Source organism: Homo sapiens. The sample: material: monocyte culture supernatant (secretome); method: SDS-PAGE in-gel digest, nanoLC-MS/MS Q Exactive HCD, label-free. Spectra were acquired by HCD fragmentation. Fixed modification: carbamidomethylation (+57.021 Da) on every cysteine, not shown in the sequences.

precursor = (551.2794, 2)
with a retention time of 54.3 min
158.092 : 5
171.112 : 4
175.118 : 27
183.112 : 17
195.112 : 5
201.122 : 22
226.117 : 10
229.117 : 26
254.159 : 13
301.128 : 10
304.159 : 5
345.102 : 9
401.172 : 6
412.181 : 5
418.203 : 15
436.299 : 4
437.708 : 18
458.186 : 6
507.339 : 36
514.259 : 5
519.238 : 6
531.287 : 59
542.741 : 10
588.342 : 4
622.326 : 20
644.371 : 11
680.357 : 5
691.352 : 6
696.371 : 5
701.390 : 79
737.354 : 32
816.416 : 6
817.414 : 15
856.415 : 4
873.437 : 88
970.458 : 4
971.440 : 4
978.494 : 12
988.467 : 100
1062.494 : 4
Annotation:
y1-NH3 158.092
internal GI 171.112
y1 175.118
a2 201.122
b2 229.117
y2 304.159
internal DGDG 345.102
y3 418.203
b5 458.186
y4-NH3 514.259
y4 531.287
y5 644.371
y6 701.390
y7 816.416
y8-NH3 856.415
y8 873.437
y9-H2O 970.458
y9-NH3 971.440
y9 988.467
Sequences that fit:
1) IDGDGILNER | 0.99
Chemical formula: C45H76N14O18; Precursor mass error: -1.8 ppm; Matched intensity: 66%; Bond coverage: 9 of 9; From protein: Thrombospondin-1 (THBS1, P07996); Measured neutral mass: 1100.544 Da; Residues whose order the peaks leave open: none